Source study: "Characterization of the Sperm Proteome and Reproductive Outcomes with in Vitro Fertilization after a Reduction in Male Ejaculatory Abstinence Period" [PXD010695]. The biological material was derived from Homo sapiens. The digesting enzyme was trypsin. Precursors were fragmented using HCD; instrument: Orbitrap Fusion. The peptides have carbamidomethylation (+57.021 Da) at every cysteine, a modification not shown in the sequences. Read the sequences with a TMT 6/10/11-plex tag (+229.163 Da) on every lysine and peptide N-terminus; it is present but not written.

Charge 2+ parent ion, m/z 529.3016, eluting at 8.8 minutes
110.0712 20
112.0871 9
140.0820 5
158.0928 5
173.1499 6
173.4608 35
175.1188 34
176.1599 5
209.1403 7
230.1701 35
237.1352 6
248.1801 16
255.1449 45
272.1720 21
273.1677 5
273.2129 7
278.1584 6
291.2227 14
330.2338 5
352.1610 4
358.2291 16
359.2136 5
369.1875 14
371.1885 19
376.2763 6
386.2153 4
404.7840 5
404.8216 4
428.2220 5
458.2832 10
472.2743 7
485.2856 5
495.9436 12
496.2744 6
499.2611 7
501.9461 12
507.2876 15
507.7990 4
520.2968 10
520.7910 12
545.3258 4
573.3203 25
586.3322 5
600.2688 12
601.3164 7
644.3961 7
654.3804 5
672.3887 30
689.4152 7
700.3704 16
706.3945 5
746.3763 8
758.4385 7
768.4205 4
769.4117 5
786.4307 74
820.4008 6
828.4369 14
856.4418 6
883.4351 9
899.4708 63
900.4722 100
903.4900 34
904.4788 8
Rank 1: QNTVNPR (0.99)
Modified residues: only the fixed ones | Molecular formula: C41[13C]4H77N14[15N]O14 | Precursor mass error: +0.7 ppm | Backbone bonds with an ion: 6 of 6 | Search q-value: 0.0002 | From protein: Elongator complex protein 2 (ELP2, Q6IA86) | Observed mass: 1056.589 Da
Ions assigned: 175.1188 = y1 | 272.1720 = y2 | 386.2153 = y3 | 485.2856 = y4 | 586.3322 = y5 | 700.3704 = y6 | 358.2291 = b1 | 472.2743 = b2 | 573.3203 = b3 | 672.3887 = b4 | 786.4307 = b5 | 158.0928 = y1-NH3 | 255.1449 = y2-NH3 | 369.1875 = y3-NH3 | 654.3804 = b4-H2O | 768.4205 = b5-H2O | 769.4117 = b5-NH3 | 330.2338 = a1 | 545.3258 = a3 | 644.3961 = a4 | 758.4385 = a5 | 520.2968 = prec-H2O++ | 520.7910 = prec-NH3++ | 112.0871 = immonium R-NH3 | 230.1701 = tag ion